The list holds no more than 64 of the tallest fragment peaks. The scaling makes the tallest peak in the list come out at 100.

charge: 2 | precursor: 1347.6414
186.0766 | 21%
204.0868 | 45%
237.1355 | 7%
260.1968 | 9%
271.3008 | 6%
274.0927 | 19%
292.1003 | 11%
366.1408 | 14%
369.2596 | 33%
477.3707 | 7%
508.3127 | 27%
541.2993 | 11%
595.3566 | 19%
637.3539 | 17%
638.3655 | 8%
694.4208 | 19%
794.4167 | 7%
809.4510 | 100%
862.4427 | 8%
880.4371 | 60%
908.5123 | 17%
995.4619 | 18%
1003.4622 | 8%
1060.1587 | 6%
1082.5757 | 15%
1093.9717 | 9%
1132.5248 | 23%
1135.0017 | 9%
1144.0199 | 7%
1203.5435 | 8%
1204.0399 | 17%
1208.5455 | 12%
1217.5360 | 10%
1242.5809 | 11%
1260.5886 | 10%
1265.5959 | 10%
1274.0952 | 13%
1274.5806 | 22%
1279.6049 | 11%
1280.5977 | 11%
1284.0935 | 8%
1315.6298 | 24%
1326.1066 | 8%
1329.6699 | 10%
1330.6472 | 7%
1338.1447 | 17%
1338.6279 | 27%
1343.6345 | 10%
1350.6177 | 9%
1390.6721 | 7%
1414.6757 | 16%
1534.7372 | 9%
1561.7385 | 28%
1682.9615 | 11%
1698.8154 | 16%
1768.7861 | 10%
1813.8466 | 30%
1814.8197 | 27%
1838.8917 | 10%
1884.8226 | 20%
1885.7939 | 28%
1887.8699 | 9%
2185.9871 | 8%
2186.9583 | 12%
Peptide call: LVRPEVDVM[Oxidation]C[Carbamidomethyl]T[Formyl]AFHDNEETFLK
P(correct): 90%
Could also be: none in contention
Theoretical neutral mass: 2693.2465 Da | Error: +8.1 ppm | Share of listed intensity explained: 50% | Bond coverage: 14 of 21 | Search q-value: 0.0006 | From protein: Albumin (ALB, P02768) | Position in protein: 139-160 | Order taken from the database: L1-R3, P4-E5, M9-T11, N16-E17, T19-F20
Assigned peaks: 260.20 is y_2; 369.26 is b_3; 508.31 is y_4; 595.36 is b_5; 637.35 is y_5; 694.42 is b_6; 809.45 is b_7; 862.44 is y_7-H2O; 880.44 is y_7; 908.51 is b_8; 995.46 is y_8; 1093.97 is b_18(2+); 1132.52 is y_9; 1274.58 is b_21(2+); 1279.60 is y_10; 1280.60 is y_10 13C; 1315.63 is precursor-CH4SO(2+); 1338.63 is precursor-H2O(2+); 1350.62 is y_11; 1814.82 is b_15; 1885.79 is y_15; 2186.96 is b_18

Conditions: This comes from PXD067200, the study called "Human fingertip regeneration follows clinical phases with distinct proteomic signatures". The sample comes from Homo sapiens. Human fingertip amputations were treated with a silicone finger cap with a reservoir from which wound fluid was collected at regular intervals during regeneration. Wound fluid proteomes were profiled by gel-based LC-MS/MS to characterize four clinically defined regeneration phases (coagulation, hypergranulation, proliferation, epithelialization). Each wound fluid sample was separated on a gel and cut into several regions that were measured separately. The sample: material: wound fluid; clinical group: fingertip amputation wound; treatment: silicone finger cap. Peptides were generated by digestion with trypsin. Acquisition was done on Q Exactive HF.